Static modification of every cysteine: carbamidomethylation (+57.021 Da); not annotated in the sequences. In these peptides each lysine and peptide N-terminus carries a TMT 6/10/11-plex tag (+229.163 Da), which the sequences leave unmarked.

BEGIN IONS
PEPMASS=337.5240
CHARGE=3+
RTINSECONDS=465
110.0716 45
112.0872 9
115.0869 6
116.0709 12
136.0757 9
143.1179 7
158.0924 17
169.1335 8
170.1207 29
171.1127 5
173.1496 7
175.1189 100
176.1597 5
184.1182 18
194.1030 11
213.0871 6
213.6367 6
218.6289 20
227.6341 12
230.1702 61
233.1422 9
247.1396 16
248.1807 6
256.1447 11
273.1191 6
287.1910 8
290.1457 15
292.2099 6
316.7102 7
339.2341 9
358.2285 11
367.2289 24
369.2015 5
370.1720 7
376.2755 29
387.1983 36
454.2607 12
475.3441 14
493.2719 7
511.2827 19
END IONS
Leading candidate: HSVAPDR
Match probability: 50%
What each peak is: 175.12 (y(1)), 230.17 (whole tag), 110.07 (imm. H), 387.20 (y(3)), 367.23 (b(1)), 218.63 (b(2)-H2O++), 184.12 (b(1)++), 158.09 (y(1)-NH3), 290.15 (y(2)), 454.26 (b(2)), 227.63 (b(2)++), 194.10 (y(3)++), 112.09 (imm. R-NH3), 339.23 (a(1)), 143.12 (int(VA-CO)), 370.17 (y(3)-NH3), 213.09 (int(PD)), 273.12 (y(2)-NH3), 171.11 (int(VA))

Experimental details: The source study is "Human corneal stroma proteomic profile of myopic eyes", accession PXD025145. The sample originates from Homo sapiens. The proteins had been digested by trypsin. Mass spectrometer Q Exactive, fragmentation HCD.